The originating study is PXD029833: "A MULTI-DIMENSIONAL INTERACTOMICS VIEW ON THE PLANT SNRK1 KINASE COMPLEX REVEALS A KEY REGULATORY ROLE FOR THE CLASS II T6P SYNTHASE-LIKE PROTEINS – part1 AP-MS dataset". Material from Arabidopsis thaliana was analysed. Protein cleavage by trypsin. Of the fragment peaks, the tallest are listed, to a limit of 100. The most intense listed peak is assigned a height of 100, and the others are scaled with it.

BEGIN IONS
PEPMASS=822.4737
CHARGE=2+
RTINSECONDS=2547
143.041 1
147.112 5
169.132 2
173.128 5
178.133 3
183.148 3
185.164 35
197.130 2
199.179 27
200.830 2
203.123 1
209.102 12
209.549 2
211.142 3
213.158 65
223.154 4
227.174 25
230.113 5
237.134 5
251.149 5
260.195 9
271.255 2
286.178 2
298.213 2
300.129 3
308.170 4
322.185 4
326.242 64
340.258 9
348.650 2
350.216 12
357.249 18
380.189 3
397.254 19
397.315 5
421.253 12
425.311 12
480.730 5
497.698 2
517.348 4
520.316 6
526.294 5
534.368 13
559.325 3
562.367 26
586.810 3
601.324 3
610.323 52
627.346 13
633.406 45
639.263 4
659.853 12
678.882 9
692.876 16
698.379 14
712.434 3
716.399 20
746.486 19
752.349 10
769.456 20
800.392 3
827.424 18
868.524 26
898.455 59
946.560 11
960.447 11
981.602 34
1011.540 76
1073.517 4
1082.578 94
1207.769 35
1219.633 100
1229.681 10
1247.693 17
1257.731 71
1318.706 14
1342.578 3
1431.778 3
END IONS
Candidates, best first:
1. LVLVHAIAEATEHLK | confident, 99%
PTMs: none; Intensity explained: 70%; Bonds covered: 13 of 14; Order not shown by the fragments: L1-V2
Fragment annotation:
  147.112 y1
  185.164 a2
  209.102 internal HA
  213.158 b2
  223.154 internal HL-28
  237.134 internal VH
  251.149 internal HL
  260.195 y2
  308.170 internal VHA
  322.185 internal HAI
  326.242 b3
  350.216 internal LVH
  380.189 internal EHL
  397.254 y3
  397.315 a4
  421.253 internal LVHA
  425.311 b4
  526.294 y4
  562.367 b5
  601.324 y11-18^2
  610.323 y11^2
  627.346 y5
  633.406 b6
  659.853 y12^2
  692.876 b13^2
  698.379 y6
  716.399 y13^2
  746.486 b7
  827.424 y7
  898.455 y8
  946.560 b9
  1011.540 y9
  1082.578 y10
  1219.633 y11
  1229.681 b12-18
  1247.693 b12
  1318.706 y12
  1431.778 y13